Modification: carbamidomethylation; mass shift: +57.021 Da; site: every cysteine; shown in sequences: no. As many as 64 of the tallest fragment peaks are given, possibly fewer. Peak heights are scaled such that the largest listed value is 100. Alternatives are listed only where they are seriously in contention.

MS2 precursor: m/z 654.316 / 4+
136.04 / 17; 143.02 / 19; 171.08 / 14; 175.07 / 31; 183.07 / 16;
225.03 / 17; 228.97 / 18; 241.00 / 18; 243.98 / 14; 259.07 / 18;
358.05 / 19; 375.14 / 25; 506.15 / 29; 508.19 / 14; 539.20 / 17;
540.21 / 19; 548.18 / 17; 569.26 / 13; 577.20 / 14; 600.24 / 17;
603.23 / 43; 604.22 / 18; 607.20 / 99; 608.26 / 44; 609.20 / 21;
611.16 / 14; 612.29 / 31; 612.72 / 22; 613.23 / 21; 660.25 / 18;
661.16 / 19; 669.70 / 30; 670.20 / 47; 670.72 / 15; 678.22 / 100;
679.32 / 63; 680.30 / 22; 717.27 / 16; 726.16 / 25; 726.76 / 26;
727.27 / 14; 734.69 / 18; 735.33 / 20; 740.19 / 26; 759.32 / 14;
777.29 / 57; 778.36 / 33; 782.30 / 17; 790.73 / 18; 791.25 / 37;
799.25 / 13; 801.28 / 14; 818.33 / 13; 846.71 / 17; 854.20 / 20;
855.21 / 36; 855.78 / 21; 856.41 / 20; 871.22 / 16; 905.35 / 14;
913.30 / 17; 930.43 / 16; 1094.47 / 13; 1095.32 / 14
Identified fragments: 175.07 [y1], 225.03 [b2], 259.07 [y2-NH3], 358.05 [y3-NH3], 375.14 [y3], 506.15 [y4], 548.18 [b9^2+], 607.20 [y5], 608.26 [y5 isotope], 611.16 [b5], 612.29 [b10^2+], 660.25 [y6-H2O], 669.70 [b11^2+], 678.22 [y6], 717.27 [b12-H2O^2+], 726.76 [b12^2+], 740.19 [b6], 759.32 [y7-H2O], 777.29 [y7], 778.36 [y7 isotope], 791.25 [b13^2+], 854.20 [b7], 855.21 [b14^2+], 905.35 [y8], 1095.32 [b9]
Peptide candidates:
- HSEEQENKLQDLEEQVATMVTR: confident, 99%
Elemental formula: C107H176N32O42S
Theoretical neutral mass: 2613.2341 Da
Source protein: CopG-like DNA-binding (Tery_4108, Q10XA8)
Protein's organism: Trichodesmium erythraeum
Neutral mass: 2613.235 Da

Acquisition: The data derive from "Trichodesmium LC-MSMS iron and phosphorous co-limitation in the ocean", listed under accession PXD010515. Sample: Trichodesmium erythraeum IMS101. Experimental condition: strain: IMS101. Digestion of the proteins employed trypsin. Measurements were performed with Orbitrap Fusion as the instrument. Fragment m/z values are accurate only to about 0.5.